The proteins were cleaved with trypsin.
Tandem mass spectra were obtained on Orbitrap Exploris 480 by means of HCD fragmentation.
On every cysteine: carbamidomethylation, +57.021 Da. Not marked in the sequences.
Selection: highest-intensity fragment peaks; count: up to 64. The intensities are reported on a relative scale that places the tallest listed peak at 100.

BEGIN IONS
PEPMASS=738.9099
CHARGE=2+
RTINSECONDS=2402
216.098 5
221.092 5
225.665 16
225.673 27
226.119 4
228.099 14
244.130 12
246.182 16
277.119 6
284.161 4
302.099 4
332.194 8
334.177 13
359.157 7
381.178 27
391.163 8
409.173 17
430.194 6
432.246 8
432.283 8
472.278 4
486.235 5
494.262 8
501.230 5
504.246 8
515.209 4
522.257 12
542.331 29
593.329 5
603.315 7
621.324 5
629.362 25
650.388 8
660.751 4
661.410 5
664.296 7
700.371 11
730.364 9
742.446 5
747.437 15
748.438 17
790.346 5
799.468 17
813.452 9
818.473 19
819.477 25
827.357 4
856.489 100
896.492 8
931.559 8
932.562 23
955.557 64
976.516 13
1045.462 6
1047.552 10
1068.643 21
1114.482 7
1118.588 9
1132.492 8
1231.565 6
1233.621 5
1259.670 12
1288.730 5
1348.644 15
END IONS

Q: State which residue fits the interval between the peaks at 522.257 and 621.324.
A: Spacing 99.067 -> valine (V), residue mass 99.068.

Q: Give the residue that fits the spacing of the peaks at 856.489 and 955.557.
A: The spacing of 99.068 matches valine (V), whose residue mass is 99.068.

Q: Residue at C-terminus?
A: It is lysine (K).

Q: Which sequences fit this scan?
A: STGYLVGGISPLGQK, 0.99

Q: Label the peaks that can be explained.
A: 332.194 (y3 +GQK), 542.331 (y5 +PL), 629.362 (y6 +S), 742.446 (y7 +I), 799.468 (y8 +G), 856.489 (y9 +G), 955.557 (y10 +V), 1068.643 (y11 +L), 1288.730 (y13 +GY), 409.173 (b4), 522.257 (b5 +L), 621.324 (b6 +V), 228.099 (b3-H2O), 391.163 (b4-H2O), 504.246 (b5-H2O), 603.315 (b6-H2O), 381.178 (a4), 494.262 (a5), 593.329 (a6), 221.092 (internal-GY), 334.177 (internal-GYL)

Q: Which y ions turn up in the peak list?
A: y3, y5, y6, y7, y8, y9, y10, y11 and y13.

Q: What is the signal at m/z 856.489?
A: The signal at m/z 856.489 corresponds to y9, namely the last 9 residues (GGISPLGQK), charge 1+.